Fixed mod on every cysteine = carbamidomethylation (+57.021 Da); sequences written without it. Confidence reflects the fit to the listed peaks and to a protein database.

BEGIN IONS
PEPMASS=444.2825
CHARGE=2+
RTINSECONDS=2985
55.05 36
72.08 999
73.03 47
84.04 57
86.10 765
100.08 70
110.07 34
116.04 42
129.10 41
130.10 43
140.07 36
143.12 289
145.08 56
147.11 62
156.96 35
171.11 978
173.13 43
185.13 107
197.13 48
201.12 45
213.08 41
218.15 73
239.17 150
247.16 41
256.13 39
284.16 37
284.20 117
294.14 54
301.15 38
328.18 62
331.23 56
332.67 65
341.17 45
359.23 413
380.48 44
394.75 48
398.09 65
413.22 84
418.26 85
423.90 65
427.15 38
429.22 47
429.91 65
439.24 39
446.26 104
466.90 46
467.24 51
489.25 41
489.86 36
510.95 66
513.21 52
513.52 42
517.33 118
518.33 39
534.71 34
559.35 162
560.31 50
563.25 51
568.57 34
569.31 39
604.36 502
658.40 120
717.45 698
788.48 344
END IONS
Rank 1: VAISVSLAK (very high)
Mods: none; Chemical formula: C40H74N10O12; Calculated mass: 886.5488 Da; Share of listed intensity explained: 68%; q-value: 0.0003; Protein: 21 kDa protein (L484_011998, W9RGV6); Location: 80-88
Identified fragments: V immonium 72.08; b2+ 171.11; L/I immonium 86.10; y7+ 717.45; y6+ 604.36; y7++ 359.23; y8+ 788.48; a2+ 143.12; y5+ 517.33; b3+ 284.20; y4+ 418.26; y2+ 218.15; y1+ 147.11; y3+ 331.23; y8++ 394.75; y1-H2O+ 129.10

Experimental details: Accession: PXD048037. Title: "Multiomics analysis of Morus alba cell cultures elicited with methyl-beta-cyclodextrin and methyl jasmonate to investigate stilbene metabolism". Derived from Morus alba. Recorded for this sample: material: suspension culture cells; extract: total protein, phenol extraction, tryptic digest. Digestion protease: trypsin. The measurements used 6550 iFunnel Q-TOF LC/MS as the mass spectrometer and CID for fragmentation.